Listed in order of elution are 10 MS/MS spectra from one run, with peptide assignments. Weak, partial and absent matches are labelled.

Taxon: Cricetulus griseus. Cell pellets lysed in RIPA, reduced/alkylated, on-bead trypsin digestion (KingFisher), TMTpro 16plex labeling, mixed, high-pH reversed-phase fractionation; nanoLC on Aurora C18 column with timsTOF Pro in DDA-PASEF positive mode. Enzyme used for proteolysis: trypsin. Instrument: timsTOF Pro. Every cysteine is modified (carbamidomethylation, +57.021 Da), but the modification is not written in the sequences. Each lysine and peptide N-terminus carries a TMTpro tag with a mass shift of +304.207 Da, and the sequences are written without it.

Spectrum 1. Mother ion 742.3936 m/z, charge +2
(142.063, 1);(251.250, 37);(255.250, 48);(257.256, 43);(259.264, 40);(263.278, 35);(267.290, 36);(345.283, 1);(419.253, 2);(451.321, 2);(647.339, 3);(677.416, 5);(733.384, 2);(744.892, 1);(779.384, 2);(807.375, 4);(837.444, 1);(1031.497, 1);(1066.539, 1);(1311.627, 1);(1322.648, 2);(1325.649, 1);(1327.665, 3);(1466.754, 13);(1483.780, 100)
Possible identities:
1. NNNCPEK - probable, 90%
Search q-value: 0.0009
Fragment annotation: y1 451.321; y3 677.416; y4 837.444; b1 419.253; b3 647.339; b4 807.375; a4 779.384; prec-H2O(2+) 733.384; prec 1483.780

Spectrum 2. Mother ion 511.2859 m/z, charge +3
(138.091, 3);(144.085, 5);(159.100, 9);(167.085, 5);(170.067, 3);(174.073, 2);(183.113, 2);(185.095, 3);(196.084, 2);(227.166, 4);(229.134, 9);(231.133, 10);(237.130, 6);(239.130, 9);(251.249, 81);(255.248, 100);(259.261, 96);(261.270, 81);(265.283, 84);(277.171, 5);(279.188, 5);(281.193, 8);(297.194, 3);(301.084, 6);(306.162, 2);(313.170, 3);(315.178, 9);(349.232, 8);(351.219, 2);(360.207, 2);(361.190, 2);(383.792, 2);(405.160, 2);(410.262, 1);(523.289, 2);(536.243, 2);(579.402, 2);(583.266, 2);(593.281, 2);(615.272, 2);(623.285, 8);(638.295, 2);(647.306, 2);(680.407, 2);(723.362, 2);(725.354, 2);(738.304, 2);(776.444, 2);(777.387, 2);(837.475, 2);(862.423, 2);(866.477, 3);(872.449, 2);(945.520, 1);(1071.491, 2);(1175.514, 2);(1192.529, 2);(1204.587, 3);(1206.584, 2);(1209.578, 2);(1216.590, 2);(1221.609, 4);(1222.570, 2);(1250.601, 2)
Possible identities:
1. GKDSTEMR - probable, 90%
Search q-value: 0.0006
Protein: Importin subunit alpha (Kpna2, G3HCT1)
Taxon: Cricetulus griseus
Fragment annotation: y2 306.162; y4 536.243; y5 623.285; y6 738.304

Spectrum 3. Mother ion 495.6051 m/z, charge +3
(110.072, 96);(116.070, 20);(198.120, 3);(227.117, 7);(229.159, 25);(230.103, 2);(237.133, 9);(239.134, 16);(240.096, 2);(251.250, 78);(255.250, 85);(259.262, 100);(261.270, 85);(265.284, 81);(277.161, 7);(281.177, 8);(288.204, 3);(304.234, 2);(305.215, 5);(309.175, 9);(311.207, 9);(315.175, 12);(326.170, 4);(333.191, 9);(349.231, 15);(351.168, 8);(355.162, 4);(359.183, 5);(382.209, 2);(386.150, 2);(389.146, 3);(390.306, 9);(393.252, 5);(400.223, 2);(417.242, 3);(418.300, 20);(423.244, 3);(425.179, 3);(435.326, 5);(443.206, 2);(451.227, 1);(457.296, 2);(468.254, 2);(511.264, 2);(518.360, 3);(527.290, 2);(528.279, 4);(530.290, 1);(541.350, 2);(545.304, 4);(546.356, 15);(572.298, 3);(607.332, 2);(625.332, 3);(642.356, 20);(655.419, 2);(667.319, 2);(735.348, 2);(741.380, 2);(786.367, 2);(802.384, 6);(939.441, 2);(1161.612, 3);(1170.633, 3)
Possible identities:
1. LQHCPQELR - secure, 99%
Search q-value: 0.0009
Protein: Integrator complex assembly factor BRAT1 (Brat1, A0A8C2MC77)
Taxon: Cricetulus griseus
Fragment annotation: y2 288.204; y3 417.242; y4 545.304; y5 642.356; y6 802.384; y7 939.441; b1 418.300; b2 546.356; y3-NH3 400.223; y4-H2O 527.290; y4-NH3 528.279; y5-NH3 625.332; a1 390.306; a2 518.360; a3 655.419; internal PQE 355.162; internal CPQ 386.150; H immonium 110.072; intact tag 305.215

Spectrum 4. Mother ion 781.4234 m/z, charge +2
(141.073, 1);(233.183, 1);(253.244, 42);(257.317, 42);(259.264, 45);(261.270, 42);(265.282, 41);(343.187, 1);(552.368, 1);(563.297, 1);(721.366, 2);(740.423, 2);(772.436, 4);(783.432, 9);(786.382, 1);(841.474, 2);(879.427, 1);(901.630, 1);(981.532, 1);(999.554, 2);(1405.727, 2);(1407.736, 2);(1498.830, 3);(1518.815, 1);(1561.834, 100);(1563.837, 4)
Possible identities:
1. EESATGMTK - probable, 90%
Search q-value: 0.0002
Protein: N6-Methyl-AMP deaminase (Adal, G3H0V6)
Taxon: Cricetulus griseus
Fragment annotation: y2 552.368; y4 740.423; y5 841.474; y7 999.554; b2 563.297; b4 721.366; b6 879.427; y7-H2O 981.532; prec 1561.834

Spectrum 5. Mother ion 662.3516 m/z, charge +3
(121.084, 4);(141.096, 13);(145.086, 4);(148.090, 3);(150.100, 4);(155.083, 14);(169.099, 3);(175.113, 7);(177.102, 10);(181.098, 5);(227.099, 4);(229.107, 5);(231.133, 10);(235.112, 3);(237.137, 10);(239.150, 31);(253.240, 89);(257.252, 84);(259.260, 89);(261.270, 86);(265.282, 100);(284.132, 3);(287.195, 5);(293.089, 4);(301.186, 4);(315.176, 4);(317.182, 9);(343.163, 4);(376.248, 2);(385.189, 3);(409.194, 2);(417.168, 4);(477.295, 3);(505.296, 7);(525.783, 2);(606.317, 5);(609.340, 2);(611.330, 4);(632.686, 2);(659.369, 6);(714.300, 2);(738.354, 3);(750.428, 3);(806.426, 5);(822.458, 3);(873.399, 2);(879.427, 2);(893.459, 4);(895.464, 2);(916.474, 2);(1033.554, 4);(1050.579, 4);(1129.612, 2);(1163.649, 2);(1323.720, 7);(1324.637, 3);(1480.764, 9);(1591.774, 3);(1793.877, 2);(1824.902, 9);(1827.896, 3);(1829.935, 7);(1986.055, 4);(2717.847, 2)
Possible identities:
1. AEPGFEPADCKR - probable, 90%
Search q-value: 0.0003
Protein: CCAAT/enhancer-binding protein (A0A8C2LE83)
Taxon: Cricetulus griseus
Fragment annotation: y6 1050.579; y6(2+) 525.783; y10 1480.764; b1 376.248; b2 505.296; b4 659.369; b5 806.426; y3-NH3 750.428; y6-NH3 1033.554; y11-H2O 1591.774; b11-NH3 1793.877; a2 477.295

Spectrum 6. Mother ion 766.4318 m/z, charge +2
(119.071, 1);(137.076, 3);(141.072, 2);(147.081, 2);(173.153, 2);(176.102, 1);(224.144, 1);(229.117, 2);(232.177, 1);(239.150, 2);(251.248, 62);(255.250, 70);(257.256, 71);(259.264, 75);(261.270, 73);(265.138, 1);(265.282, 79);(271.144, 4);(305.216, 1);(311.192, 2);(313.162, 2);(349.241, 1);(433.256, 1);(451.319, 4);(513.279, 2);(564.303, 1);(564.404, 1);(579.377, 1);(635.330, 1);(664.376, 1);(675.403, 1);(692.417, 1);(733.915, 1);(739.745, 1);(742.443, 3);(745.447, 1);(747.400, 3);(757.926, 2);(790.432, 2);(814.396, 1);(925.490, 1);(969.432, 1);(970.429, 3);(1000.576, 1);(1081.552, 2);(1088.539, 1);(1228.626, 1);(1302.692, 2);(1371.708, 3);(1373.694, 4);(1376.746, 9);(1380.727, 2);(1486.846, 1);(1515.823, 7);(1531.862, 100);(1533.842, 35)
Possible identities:
1. GAELDYQK - uncertain, 55%
2. LDEQYQK - outside chance, 30%
Fragment annotation under the best match: y1 451.319; y2 579.377; y3 742.443; b4 675.403; b5 790.432; b7 1081.552; prec-NH3(2+) 757.926; prec 1531.862; intact tag 305.216

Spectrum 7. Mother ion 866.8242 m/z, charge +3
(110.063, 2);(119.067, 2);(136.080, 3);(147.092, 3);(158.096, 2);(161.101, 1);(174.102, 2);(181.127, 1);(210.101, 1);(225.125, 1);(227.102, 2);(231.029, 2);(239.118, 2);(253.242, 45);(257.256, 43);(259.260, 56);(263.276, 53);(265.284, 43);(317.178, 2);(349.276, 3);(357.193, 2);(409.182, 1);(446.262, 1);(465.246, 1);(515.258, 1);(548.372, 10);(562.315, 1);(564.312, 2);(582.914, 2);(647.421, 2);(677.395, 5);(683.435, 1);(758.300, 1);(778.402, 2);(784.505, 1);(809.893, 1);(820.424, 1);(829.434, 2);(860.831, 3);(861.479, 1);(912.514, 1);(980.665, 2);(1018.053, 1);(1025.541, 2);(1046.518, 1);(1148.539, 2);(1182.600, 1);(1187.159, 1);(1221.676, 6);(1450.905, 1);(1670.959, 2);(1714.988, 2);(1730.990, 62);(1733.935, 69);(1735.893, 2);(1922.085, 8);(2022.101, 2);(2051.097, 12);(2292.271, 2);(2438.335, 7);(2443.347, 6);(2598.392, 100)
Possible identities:
1. CVLPEEDSAELAKPK - probable, 90%
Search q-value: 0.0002
Fragment annotation: y2 548.372; y3 980.665; y6(2+) 647.421; y12 1922.085; b1 465.246; b2 564.312; b3 677.395; b13 2051.097; prec-H2O(3+) 860.831

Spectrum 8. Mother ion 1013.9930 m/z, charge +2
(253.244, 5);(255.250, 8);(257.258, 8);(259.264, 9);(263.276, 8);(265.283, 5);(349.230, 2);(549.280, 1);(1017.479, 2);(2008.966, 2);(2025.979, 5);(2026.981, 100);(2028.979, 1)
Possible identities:
1. EDQPQDGSLGTFSWR - uncertain, 60%
2. something unlisted - uncertain, 40%
Fragment annotation: b2 549.280; b6 1017.479; prec 2026.981

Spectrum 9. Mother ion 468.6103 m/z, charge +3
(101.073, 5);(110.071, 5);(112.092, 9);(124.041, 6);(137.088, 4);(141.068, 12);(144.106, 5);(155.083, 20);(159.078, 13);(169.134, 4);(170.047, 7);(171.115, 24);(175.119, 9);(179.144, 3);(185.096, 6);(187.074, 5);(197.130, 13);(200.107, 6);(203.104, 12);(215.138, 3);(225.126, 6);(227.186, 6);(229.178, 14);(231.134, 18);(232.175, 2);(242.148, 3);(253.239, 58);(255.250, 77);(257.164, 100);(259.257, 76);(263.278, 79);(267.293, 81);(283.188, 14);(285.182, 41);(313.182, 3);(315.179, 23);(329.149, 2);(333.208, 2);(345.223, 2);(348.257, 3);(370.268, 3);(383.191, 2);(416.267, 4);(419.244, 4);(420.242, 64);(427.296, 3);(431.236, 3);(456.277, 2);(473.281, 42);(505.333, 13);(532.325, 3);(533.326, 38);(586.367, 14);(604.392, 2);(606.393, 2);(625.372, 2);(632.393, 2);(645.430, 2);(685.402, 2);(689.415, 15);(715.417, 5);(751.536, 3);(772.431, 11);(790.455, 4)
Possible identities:
1. DLVGELGAAVR - secure, 99%
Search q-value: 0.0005
Protein: Alpha-L-fucosidase (Fuca1, G3HMV7)
Taxon: Cricetulus griseus
Fragment annotation: y1 175.119; y3 345.223; y5 473.281; y6 586.367; y8 772.431; b1 420.242; b2 533.326; b3 632.393; b4 689.415; y2-NH3 257.164; a2 505.333; internal LGA 242.148

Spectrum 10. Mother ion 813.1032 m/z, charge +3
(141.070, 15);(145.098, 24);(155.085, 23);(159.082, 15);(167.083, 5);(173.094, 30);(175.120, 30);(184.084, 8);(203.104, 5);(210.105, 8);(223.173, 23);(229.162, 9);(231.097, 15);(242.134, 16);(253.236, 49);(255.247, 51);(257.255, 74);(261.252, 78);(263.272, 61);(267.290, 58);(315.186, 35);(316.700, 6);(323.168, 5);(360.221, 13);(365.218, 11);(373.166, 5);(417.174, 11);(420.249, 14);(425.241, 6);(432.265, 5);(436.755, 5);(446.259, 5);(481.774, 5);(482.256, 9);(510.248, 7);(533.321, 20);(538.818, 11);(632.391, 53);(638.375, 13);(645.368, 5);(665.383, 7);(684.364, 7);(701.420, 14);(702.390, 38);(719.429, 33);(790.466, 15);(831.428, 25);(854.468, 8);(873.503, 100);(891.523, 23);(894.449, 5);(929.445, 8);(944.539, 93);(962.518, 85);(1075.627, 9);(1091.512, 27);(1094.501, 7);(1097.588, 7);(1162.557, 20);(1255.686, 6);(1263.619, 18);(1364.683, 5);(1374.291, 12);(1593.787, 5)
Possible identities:
1. DLVSATALVTAEMEGTQQLR - secure, 99%
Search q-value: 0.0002
Protein: Intercellular adhesion molecule 1 (ICAM1, Q9ERF7)
Taxon: Cricetulus griseus
Fragment annotation: y1 175.120; y5 645.368; y6 702.390; y7 831.428; y9 1091.512; y10 1162.557; y11 1263.619; b1 420.249; b2 533.321; b3 632.391; b4 719.429; b5 790.466; b6 891.523; b8 1075.627; y17-H2O(2+) 894.449; b4-H2O 701.420; b6-H2O 873.503; b7-H2O 944.539